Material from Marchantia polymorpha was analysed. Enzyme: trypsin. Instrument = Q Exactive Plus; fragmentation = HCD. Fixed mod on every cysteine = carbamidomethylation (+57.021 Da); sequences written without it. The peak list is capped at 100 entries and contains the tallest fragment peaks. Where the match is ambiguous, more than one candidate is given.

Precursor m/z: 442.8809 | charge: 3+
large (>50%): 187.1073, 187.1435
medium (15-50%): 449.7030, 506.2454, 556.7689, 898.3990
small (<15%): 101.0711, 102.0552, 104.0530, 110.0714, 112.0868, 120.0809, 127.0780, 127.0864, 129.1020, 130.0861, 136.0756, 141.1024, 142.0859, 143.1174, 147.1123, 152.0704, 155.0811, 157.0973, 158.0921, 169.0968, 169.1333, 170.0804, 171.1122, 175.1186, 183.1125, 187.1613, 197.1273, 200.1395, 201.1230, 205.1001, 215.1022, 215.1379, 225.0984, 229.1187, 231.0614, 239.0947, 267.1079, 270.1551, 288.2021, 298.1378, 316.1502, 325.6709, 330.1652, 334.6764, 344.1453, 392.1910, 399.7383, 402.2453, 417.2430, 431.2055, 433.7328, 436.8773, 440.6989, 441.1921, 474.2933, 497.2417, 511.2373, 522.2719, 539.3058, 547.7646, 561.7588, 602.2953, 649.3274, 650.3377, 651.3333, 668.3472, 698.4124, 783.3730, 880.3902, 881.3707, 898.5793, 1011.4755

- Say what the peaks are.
  - y1 +R, 175.1186
- y2 +L, 288.2021
- y3 +N, 402.2453
- y4 +H, 539.3058
- y4^2, 270.1551
- y5 +E, 668.3472
- y5^2, 334.6764
- y6 +D, 783.3730
- y6^2, 392.1910
- y7 +D, 898.3990
- y7^2, 449.7030
- y8 +L, 1011.4755
- y8^2, 506.2454
- y9^2 +T, 556.7689
- b2 +DV, 215.1022
- b3 +T, 316.1502
- y1-NH3, 158.0921
- y4-NH3, 522.2719
- y5-H2O, 650.3377
- y5-H2O^2, 325.6709
- y7-H2O, 880.3902
- y7-NH3, 881.3707
- y7-H2O^2, 440.6989
- y7-NH3^2, 441.1921
- y8-H2O^2, 497.2417
- y9-H2O^2, 547.7646
- b3-H2O, 298.1378
- a2, 187.1073
- parent-H2O^3, 436.8773
- internal-VT-H2O, 183.1125
- internal-TL-CO, 187.1435
- internal-TL-H2O, 197.1273
- internal-VT, 201.1230
- internal-TL, 215.1379
- internal-LD, 229.1187
- internal-DD, 231.0614
- internal-EH, 267.1079
- internal-TLD, 330.1652
- internal-LDD, 344.1453
- immonium E, 102.0552
- immonium H, 110.0714
- immonium R-NH3, 112.0868

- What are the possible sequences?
  DVTLDDEHNLR (confidence 0.99)